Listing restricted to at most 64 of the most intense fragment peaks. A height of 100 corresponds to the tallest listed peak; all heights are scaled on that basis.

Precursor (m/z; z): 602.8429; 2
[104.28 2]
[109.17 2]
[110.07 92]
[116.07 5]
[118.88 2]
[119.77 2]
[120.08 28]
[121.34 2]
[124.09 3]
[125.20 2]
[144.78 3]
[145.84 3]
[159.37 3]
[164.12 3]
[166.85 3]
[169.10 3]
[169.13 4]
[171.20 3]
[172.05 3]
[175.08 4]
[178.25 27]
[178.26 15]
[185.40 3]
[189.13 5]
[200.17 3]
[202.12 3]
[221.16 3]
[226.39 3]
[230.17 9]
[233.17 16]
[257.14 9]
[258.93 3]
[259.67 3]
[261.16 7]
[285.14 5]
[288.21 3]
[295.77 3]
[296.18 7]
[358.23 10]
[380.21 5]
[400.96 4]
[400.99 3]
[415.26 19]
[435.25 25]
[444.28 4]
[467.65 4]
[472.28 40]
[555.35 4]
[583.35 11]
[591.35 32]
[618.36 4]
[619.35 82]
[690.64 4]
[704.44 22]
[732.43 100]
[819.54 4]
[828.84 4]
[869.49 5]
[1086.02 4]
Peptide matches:
1. (tmt)-QNFIHFLG (0.95)
Modifications: a TMT 6/10/11-plex tag on the N-terminus
Formula: C55[13C]4H86N13[15N]O13
Explained intensity: 71%
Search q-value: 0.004
Protein: Zinc metalloprotease (Dhaf_3701, B8FR30)
Location: 323-330
Species: Desulfitobacterium hafniense
Specificity: one end was not made by the enzyme
Order not fixed by the main ion series: L7-G8
Marked peaks: immonium H at 110.07; immonium F at 120.08; y2 at 189.13; tag ion at 230.17; FI-CO internal at 233.17; HF-CO internal at 257.14; FI internal at 261.16; HF internal at 285.14; b1 at 358.23; b5++ at 435.25; a2 at 444.28; b2 at 472.28; a3 at 591.35; b3 at 619.35; a4 at 704.44; b4 at 732.43; b5 at 869.49

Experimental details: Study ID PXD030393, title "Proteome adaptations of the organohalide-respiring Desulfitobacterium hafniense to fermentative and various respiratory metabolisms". Species of origin: Desulfitobacterium hafniense DCB-2. Sample details: strain: DCB-2; material: cells; extract: OFF-Gel peptide fraction; fraction: 09. Proteolysis: trypsin. Peptides were fragmented with HCD and the spectra were recorded on Orbitrap Fusion Lumos.